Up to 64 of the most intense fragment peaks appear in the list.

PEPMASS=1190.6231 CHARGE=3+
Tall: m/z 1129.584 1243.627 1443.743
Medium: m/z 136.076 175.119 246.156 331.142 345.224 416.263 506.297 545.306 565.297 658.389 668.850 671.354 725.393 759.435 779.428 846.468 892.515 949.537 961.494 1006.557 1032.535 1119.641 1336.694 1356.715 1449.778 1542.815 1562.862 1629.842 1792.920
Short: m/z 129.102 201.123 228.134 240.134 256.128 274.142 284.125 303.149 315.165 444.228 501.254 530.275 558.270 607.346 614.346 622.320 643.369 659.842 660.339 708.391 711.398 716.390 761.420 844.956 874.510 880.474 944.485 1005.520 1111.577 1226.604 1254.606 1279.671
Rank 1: KTYITTALGGIC[+57.0215]GIIGSAYSVSLNPADSTLEAVAR
Certainty: confident
Not ruled out: none
Molecular formula: C156H257N41O52S; Precursor error: +0.8 ppm; From protein: NADH dehydrogenase [ubiquinone] 1 alpha subcomplex subunit 11 (Ndufa11, G5E814); Taxon: Mus musculus; Precursor neutral mass: 3568.847 Da; Residues the ladder does not order: K1-I4, G16-A18
Annotated peaks: y11 at 1129.584, y12 at 1243.627, y14 at 1443.743, y8 at 846.468, y13 at 1356.715, y2 at 246.156, b8 at 892.515, b14 at 1449.778, b11 at 1119.641, y4 at 416.263, y11++ at 565.297, b7 at 779.428, y9 at 961.494, y16 at 1629.842, b15 at 1562.862, Imm-Y at 136.076, y1 at 175.119, y5 at 545.306, y10 at 1032.535, b4 at 506.297, y3 at 345.224, y15 at 1542.815, b13 at 1336.694, int GIC[+57.0215] at 331.142, b10 at 1006.557, y6 at 658.389, b13++ at 668.850, y17 at 1792.920, y7 at 759.435, b14++ at 725.393, b9 at 949.537, b12 at 1279.671, y12-NH3 at 1226.604, y11-H2O at 1111.577, b6 at 708.391, int TTA-H2O at 256.128, b5 at 607.346, b8-H2O at 874.510, b14-H2O++ at 716.390, int SLN at 315.165, b18-H2O++ at 880.474, b7-H2O at 761.420, b13-NH3++ at 660.339, int PAD at 284.125, y12++ at 622.320, int SL at 201.123, b13-H2O++ at 659.842, b20-H2O++ at 1005.520, int TTA at 274.142, b17-H2O++ at 844.956, int LN at 228.134, int IC[+57.0215]GI at 444.228

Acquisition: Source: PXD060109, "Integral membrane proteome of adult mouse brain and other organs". The sample was obtained from Mus musculus. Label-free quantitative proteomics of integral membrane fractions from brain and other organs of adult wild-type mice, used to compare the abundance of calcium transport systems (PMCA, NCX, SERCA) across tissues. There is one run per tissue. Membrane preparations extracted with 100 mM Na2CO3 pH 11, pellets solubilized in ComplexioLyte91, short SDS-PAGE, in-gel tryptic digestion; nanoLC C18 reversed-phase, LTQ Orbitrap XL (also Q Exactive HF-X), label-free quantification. Sample details: genotype: wild type; material: heart; extract: integral membrane fraction (carbonate-extracted); time: adult. Proteolysis was carried out with trypsin.